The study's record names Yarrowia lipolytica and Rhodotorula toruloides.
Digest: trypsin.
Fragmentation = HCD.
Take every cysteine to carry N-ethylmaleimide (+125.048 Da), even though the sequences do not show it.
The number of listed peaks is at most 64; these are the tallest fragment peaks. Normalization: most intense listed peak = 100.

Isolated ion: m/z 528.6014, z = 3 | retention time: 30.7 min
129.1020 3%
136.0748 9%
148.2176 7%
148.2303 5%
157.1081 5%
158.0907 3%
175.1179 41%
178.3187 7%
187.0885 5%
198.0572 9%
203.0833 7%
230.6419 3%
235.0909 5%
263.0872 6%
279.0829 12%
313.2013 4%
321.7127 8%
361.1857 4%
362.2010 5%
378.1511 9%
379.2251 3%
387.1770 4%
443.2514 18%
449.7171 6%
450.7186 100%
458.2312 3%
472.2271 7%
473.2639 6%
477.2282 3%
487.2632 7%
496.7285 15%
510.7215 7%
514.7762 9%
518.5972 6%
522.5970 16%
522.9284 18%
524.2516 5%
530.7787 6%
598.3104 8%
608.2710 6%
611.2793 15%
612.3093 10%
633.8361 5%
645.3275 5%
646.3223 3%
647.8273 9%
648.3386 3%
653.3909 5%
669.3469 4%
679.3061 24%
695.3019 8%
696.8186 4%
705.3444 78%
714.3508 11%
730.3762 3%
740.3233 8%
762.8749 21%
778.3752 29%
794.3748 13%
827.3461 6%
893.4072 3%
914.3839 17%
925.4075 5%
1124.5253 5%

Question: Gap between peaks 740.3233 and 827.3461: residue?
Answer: A difference of 87.0228 is observed; it matches serine (S), residue mass 87.0320.

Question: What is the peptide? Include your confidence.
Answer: RRFPISSESYADR (0.99)

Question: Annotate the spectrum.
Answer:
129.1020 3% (unassigned)
136.0748 9% (immonium Y)
148.2176 7% (unassigned)
148.2303 5% (unassigned)
157.1081 5% (b2++)
158.0907 3% (y1-NH3)
175.1179 41% (y1)
178.3187 7% (unassigned)
187.0885 5% (unassigned)
198.0572 9% (unassigned)
203.0833 7% (unassigned)
230.6419 3% (b3++)
235.0909 5% (unassigned)
263.0872 6% (unassigned)
279.0829 12% (unassigned)
313.2013 4% (unassigned)
321.7127 8% (unassigned)
361.1857 4% (y3)
362.2010 5% (unassigned)
378.1511 9% (unassigned)
379.2251 3% (b6++)
387.1770 4% (unassigned)
443.2514 18% (b3-NH3)
449.7171 6% (unassigned)
450.7186 100% (unassigned)
458.2312 3% (unassigned)
472.2271 7% (unassigned)
473.2639 6% (unassigned)
477.2282 3% (unassigned)
487.2632 7% (b8++)
496.7285 15% (unassigned)
510.7215 7% (unassigned)
514.7762 9% (unassigned)
518.5972 6% (unassigned)
522.5970 16% (prec-H2O+++)
522.9284 18% (prec-NH3+++)
524.2516 5% (y4)
530.7787 6% (b9++)
598.3104 8% (unassigned)
608.2710 6% (unassigned)
611.2793 15% (y5)
612.3093 10% (b10++)
633.8361 5% (unassigned)
645.3275 5% (unassigned)
646.3223 3% (unassigned)
647.8273 9% (b11++)
648.3386 3% (unassigned)
653.3909 5% (b5-NH3)
669.3469 4% (unassigned)
679.3061 24% (unassigned)
695.3019 8% (unassigned)
696.8186 4% (b12-NH3++)
705.3444 78% (b12++)
714.3508 11% (y12++)
730.3762 3% (unassigned)
740.3233 8% (y6)
762.8749 21% (unassigned)
778.3752 29% (unassigned)
794.3748 13% (unassigned)
827.3461 6% (y7)
893.4072 3% (unassigned)
914.3839 17% (y8)
925.4075 5% (unassigned)
1124.5253 5% (y10)